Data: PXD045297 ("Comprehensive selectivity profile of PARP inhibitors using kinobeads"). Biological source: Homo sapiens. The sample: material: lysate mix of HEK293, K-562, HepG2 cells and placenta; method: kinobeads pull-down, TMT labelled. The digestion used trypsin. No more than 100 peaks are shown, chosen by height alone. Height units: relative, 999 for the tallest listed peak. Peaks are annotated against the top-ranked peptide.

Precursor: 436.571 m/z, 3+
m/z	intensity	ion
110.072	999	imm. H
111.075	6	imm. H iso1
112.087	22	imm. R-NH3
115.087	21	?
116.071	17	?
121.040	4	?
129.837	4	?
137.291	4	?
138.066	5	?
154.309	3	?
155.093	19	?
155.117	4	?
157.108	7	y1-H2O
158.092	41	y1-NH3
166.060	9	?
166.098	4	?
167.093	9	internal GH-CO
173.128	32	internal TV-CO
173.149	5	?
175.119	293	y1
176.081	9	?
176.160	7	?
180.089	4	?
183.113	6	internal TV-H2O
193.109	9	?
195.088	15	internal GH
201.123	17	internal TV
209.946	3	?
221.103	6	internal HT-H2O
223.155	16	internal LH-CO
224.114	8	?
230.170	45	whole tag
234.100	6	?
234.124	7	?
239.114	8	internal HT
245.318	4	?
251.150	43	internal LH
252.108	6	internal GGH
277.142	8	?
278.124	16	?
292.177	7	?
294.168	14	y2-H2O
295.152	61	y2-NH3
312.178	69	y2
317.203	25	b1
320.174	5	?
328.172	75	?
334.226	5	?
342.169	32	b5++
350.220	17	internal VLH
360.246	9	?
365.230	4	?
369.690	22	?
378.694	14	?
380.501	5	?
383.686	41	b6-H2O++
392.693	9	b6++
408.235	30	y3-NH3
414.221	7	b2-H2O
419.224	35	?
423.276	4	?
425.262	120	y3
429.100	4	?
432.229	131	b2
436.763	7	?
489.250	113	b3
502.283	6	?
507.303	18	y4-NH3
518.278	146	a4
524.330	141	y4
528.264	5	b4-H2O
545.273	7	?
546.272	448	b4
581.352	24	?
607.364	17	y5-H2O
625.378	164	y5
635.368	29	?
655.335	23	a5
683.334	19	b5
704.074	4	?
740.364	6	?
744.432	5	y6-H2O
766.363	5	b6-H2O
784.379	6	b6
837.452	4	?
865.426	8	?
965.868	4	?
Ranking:
- [+229.1629]-SDGGHTVLHR: confident, 99%
Mods: a TMT 6/10/11-plex tag on the N-terminus
Elemental formula: C52[13C]4H91N18[15N]O17
Explained intensity: 87%
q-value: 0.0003
Protein match: Serine/threonine-protein kinase Nek2 (NEK2, P51955)
Location: 131-140
Organism: Homo sapiens
Precursor neutral mass: 1306.691 Da
Order taken from the database: none